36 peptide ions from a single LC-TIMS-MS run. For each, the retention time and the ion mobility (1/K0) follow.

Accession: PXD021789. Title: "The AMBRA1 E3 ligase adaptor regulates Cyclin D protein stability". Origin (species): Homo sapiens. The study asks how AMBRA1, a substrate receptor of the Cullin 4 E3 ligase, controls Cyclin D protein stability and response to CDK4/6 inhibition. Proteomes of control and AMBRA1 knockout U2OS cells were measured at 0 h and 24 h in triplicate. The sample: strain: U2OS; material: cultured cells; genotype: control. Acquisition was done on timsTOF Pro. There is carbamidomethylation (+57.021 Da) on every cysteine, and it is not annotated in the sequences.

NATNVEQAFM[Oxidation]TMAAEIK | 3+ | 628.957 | 30.0 min | 0.889
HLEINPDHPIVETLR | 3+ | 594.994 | 19.3 min | 0.893
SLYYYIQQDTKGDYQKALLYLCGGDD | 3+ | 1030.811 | 31.2 min | 1.064
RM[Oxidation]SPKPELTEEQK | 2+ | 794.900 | 11.6 min | 1.045
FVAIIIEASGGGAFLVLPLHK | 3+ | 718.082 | 36.6 min | 1.038
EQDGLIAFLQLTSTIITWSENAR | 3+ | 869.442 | 47.1 min | 1.063
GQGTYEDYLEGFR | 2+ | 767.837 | 22.2 min | 1.024
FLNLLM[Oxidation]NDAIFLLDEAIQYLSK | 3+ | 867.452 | 47.2 min | 1.104
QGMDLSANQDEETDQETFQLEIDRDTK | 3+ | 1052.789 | 22.1 min | 1.059
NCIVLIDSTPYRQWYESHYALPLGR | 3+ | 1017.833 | 29.2 min | 1.165
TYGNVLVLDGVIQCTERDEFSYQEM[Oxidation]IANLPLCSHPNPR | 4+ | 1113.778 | 34.2 min | 1.256
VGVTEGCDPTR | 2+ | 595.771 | 6.9 min | 0.888
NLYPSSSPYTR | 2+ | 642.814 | 13.1 min | 0.948
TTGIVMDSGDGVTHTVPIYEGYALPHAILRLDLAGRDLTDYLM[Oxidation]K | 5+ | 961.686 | 35.2 min | 1.168
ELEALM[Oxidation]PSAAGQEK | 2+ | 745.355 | 13.1 min | 1.014
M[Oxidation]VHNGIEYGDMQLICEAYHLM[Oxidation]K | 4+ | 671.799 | 25.1 min | 0.901
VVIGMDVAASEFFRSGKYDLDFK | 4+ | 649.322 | 30.7 min | 0.941
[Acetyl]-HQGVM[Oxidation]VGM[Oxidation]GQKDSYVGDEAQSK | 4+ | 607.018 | 10.9 min | 0.893
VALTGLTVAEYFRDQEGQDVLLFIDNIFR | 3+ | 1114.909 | 46.8 min | 1.139
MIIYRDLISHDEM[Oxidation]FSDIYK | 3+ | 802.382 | 24.5 min | 0.958
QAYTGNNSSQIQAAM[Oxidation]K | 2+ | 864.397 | 7.9 min | 1.071
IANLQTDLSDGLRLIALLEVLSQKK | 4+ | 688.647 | 44.6 min | 0.940
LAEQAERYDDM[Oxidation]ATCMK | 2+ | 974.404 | 10.9 min | 1.142
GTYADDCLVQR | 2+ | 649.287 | 11.4 min | 0.958
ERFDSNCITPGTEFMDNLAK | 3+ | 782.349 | 23.6 min | 0.920
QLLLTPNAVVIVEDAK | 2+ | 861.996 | 29.0 min | 1.142
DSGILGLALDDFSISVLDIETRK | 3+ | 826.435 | 43.0 min | 1.060
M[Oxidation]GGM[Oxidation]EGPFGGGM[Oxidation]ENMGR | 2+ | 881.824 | 12.5 min | 1.069
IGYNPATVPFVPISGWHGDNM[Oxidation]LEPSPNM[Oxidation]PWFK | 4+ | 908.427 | 33.5 min | 1.085
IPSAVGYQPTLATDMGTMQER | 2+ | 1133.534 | 22.8 min | 1.246
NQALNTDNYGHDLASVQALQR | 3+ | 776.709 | 19.7 min | 1.031
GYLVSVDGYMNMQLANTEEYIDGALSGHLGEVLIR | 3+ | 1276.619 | 42.3 min | 1.220
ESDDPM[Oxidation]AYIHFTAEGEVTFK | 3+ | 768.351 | 33.1 min | 0.925
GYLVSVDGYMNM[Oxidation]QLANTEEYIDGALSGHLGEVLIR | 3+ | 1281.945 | 41.4 min | 1.213
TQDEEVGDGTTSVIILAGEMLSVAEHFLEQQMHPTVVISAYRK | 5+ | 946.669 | 47.0 min | 1.135
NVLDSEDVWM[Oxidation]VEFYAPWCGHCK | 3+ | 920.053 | 32.9 min | 1.039